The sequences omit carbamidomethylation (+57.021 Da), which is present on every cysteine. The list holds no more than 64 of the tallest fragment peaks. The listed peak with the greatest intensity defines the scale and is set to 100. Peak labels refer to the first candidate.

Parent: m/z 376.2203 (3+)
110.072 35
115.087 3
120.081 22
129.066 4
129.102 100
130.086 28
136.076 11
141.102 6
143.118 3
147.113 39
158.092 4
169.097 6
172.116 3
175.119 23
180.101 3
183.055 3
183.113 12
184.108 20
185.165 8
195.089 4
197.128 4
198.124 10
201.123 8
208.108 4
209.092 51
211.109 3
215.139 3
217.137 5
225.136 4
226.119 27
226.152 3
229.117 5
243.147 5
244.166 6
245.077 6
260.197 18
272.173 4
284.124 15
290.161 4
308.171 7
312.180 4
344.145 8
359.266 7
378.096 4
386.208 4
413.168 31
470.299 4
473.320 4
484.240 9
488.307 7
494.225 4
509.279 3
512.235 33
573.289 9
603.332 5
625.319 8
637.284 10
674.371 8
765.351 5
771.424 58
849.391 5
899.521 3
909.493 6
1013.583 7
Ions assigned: {"y(1)-H2O": 129.102, "y(7)": 771.424, "y(1)": 147.113, "PADEV internal": 512.235, "PADE internal": 413.168, "y(1)-NH3": 130.086, "y(2)": 260.197, "PAD internal": 284.124, "DEV internal": 344.145, "y(6)": 674.371, "PADEVI internal": 625.319, "y(4)": 488.307, "y(3)": 359.266, "y(5)": 603.332, "y(4)-H2O": 470.299, "b(2)-NH3": 211.109, "y(8)": 899.521}
Best candidate: LNKPADEVIK (confidence 99%)
Modified residues: none; Elemental formula: C50H87N13O16; Calculated mass: 1125.6394 Da; Mass error: -0.3 ppm; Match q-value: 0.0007; Order not fixed by the main ion series: L1-N2

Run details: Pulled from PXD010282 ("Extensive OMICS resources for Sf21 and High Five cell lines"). Species in the dataset: Spodoptera frugiperda and Trichoplusia ni. Digested with trypsin. These are deconvoluted peaks, so an ion of higher charge, the precursor included, can appear at its 1+ m/z.